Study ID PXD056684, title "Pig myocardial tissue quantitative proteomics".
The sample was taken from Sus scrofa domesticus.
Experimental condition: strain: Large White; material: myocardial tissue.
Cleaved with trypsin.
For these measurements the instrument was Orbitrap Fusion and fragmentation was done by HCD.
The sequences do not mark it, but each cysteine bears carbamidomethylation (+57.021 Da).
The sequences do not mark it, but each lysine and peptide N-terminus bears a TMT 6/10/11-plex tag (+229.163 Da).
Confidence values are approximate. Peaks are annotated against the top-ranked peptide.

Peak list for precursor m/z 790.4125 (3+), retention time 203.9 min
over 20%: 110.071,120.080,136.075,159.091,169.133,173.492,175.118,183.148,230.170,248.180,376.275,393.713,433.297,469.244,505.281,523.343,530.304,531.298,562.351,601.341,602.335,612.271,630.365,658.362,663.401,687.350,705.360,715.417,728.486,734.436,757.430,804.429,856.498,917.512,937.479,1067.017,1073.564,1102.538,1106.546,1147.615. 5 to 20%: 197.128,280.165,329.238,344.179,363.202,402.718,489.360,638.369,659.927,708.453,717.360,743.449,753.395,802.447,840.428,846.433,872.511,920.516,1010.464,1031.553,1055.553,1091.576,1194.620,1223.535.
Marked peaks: y1 at 376.275; tag ion at 230.170; b4 at 602.335; Y immonium at 136.075; y3 at 663.401; b3 at 505.281; y4 at 734.436; W immonium at 159.091; y2 at 562.351; y5 at 920.516; b10 at 1223.535; b5 at 717.360
Possible identities:
1) SSTPN[Deamidated]GYDNGIIWATWK 95%
Modified residues: deamidation on N5
Error: +2.2 ppm
Explained intensity: 24%
Bonds covered: 9 of 16
Precursor neutral mass: 2368.216 Da